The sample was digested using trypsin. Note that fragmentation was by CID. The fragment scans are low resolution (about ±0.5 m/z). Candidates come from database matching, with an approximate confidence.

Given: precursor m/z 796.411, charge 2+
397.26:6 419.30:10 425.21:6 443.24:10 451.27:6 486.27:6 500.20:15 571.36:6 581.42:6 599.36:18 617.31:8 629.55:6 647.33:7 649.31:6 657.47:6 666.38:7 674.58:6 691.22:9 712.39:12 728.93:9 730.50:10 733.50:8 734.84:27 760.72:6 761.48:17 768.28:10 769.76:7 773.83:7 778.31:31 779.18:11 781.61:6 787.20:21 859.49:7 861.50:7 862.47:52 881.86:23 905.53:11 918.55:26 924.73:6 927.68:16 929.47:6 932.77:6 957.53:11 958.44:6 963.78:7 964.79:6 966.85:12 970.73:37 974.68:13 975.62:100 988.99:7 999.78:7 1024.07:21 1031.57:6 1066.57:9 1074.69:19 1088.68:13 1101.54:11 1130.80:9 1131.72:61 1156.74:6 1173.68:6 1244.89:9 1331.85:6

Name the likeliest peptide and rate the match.
1. EMSIGVITNDIYTK(+8.01)	99%

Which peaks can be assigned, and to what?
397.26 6 unassigned
419.30 10 y3
425.21 6 unassigned
443.24 10 b4-H2O
451.27 6 unassigned
486.27 6 unassigned
500.20 15 b5-H2O
571.36 6 unassigned
581.42 6 unassigned
599.36 18 b6-H2O
617.31 8 b6
629.55 6 unassigned
647.33 7 y5
649.31 6 unassigned
657.47 6 y12-H2O++
666.38 7 y12++
674.58 6 unassigned
691.22 9 unassigned
712.39 12 b7-H2O
728.93 9 unassigned
730.50 10 b7
733.50 8 unassigned
734.84 27 unassigned
760.72 6 unassigned
761.48 17 y6
768.28 10 unassigned
769.76 7 unassigned
773.83 7 unassigned
778.31 31 unassigned
779.18 11 unassigned
781.61 6 unassigned
787.20 21 unassigned
859.49 7 unassigned
861.50 7 unassigned
862.47 52 y7
881.86 23 unassigned
905.53 11 unassigned
918.55 26 unassigned
924.73 6 unassigned
927.68 16 unassigned
929.47 6 unassigned
932.77 6 unassigned
957.53 11 y8-H2O
958.44 6 y8-H2O 13C
963.78 7 unassigned
964.79 6 unassigned
966.85 12 unassigned
970.73 37 unassigned
974.68 13 unassigned
975.62 100 y8
988.99 7 unassigned
999.78 7 unassigned
1024.07 21 unassigned
1031.57 6 unassigned
1066.57 9 unassigned
1074.69 19 y9
1088.68 13 unassigned
1101.54 11 unassigned
1130.80 9 unassigned
1131.72 61 y10
1156.74 6 b11-NH3
1173.68 6 b11
1244.89 9 y11
1331.85 6 y12